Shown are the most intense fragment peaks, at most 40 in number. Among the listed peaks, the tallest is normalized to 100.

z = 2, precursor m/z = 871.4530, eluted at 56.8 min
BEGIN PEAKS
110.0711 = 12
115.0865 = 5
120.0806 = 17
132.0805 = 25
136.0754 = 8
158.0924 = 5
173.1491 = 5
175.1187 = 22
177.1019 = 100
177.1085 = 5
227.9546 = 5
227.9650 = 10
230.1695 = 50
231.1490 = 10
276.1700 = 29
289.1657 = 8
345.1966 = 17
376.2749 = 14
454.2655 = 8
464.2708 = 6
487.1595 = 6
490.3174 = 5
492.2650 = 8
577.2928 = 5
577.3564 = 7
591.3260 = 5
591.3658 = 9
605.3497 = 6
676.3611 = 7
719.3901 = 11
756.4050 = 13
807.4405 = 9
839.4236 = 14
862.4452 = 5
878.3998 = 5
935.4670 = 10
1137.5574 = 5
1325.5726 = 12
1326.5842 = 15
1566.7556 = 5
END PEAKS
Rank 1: [TMT6plex]-DFLNTDSETNK[TMT6plex]
Confidence in the match: very strong
Chemical formula: C69[13C]8H122N16[15N]2O27 | Calculated mass: 1740.8936 Da | Precursor mass error: -1.2 ppm | Matched intensity: 34% | Bonds covered: 8 of 10 | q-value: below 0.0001 | From protein: Arginyl-tRNA--protein transferase 1 (Ate1, O96539) | Residues: 224-234 | Order not shown by the fragments: T5-D6, S7-E8
Peak labels:
376.2749	y1
490.3174	y2
591.3658	y3
807.4405	y5
1137.5574	y8
345.1966	b1
492.2650	b2
605.3497	b3
719.3901	b4
935.4670	b6
464.2708	a2
577.3564	a3
862.4452	parent-H2O^2
120.0806	imm. F
230.1695	tag ion

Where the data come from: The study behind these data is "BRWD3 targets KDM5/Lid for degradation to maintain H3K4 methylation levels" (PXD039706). Species: Drosophila melanogaster. Sample conditions: material: embryos; time: 18-24 h after egg laying; extract: anti-HA immunoprecipitation; mixed conditions: BRWD3-HA IP and Oregon-R control IP, 3 replicates each. The peptides come from proteins digested with trypsin. Instrument used: Orbitrap Fusion. Fragmentation used: HCD.